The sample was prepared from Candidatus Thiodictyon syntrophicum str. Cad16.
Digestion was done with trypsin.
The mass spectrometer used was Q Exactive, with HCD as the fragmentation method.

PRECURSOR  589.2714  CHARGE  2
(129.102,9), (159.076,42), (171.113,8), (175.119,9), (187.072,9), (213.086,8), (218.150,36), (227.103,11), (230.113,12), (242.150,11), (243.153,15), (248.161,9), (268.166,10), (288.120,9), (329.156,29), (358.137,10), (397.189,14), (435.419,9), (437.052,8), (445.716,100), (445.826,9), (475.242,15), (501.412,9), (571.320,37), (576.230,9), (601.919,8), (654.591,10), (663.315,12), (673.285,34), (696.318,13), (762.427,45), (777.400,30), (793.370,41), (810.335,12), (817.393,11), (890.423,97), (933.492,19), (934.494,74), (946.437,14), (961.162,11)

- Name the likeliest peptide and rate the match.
  TGEPPSFEDAK, 99%

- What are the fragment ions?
  y8++ (445.716), y8 (890.423), b2 (159.076), y7 (793.370), y2 (218.150), PPSFED internal (673.285), y7++ (397.189), y6 (696.318), EP internal (227.103), GE internal (187.072), PSFED internal (576.230), b3 (288.120), y1-H2O (129.102)

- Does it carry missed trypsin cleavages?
  No site was missed.

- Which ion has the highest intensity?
  Peak m/z 445.716 -> y8++: the last 8 residues (PPSFEDAK), charge 2+.

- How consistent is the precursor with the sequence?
  Error in ppm: -1.4 (calculated m/z 589.2722).